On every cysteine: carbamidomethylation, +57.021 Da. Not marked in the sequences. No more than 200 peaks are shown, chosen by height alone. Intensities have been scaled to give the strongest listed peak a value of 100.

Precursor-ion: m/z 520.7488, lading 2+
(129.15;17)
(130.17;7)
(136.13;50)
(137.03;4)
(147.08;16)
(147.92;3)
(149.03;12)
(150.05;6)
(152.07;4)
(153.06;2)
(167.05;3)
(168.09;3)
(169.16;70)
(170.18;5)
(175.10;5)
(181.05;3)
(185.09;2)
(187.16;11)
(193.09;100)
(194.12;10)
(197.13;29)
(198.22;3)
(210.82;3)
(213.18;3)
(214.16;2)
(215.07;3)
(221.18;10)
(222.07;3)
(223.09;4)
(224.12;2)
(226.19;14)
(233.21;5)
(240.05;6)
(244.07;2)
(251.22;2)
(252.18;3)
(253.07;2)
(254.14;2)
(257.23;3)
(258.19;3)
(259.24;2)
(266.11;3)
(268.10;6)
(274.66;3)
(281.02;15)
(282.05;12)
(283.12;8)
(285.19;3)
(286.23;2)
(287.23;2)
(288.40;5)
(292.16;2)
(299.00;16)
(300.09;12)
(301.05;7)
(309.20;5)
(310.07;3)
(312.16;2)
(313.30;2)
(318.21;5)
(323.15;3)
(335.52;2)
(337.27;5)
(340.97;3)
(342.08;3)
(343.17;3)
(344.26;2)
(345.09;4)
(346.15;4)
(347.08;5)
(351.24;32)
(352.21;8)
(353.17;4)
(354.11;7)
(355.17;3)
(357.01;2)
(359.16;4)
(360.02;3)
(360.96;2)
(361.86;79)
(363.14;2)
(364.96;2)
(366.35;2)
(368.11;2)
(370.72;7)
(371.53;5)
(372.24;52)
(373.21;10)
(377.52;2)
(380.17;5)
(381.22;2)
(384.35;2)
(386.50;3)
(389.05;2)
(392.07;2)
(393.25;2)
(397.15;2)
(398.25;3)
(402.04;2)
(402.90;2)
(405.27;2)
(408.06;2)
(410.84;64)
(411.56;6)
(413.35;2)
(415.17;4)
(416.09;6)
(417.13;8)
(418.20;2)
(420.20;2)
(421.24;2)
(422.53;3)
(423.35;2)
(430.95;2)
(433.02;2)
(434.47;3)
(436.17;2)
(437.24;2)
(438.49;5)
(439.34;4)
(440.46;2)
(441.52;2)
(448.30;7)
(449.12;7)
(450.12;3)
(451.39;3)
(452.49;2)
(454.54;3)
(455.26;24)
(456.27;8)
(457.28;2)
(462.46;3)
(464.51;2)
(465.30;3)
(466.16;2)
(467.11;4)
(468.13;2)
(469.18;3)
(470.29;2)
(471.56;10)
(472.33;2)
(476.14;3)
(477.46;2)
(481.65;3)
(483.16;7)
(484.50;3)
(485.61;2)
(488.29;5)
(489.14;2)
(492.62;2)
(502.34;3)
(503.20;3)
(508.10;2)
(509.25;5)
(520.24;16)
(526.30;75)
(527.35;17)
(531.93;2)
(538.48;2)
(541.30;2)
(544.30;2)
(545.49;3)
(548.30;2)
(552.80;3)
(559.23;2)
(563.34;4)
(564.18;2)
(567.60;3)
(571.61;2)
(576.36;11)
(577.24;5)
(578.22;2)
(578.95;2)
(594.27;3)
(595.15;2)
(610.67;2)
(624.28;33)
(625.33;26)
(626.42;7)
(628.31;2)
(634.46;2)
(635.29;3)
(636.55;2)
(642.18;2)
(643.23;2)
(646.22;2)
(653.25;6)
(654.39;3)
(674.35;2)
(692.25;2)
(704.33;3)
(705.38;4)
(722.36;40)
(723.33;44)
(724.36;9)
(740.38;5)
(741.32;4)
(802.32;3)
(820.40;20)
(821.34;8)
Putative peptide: GYPVAT[Phospho]PQK
Conf.: firm
Modifications: phosphorylation on T6; Elemental formula: C44H70N11O16P; Calculated mass: 1039.4740 Da; Precursor mass error: +8.7 ppm; Intensity explained: 46%; Source protein: Tyrosine--tRNA ligase, cytoplasmic (TYS1, P36421); Species: Saccharomyces cerevisiae; Measured neutral mass: 1039.483 Da
Peak identities:
y1 147.08
y3 372.24
y5 624.28
y6 723.33
y7 820.40
y7²⁺ 410.84
b2 221.18
b3 318.21
b5 488.29
y1-H2O 129.15
y4-H3PO4 455.26
y5-H3PO4 526.30
y7-H3PO4 722.36
y7-H3PO4²⁺ 361.86
a2 193.09
Imm-Y 136.13
y3 M+1 373.21
y4-H3PO4 M+1 456.27
y5-H3PO4 M+1 527.35
y6 M+1 724.36
y7 M+1 821.34

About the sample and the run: The sample was prepared from Saccharomyces cerevisiae. Proteins were proteolysed with trypsin. Source instrument: Orbitrap Fusion Lumos. Fragment tolerance: 0.5 m/z.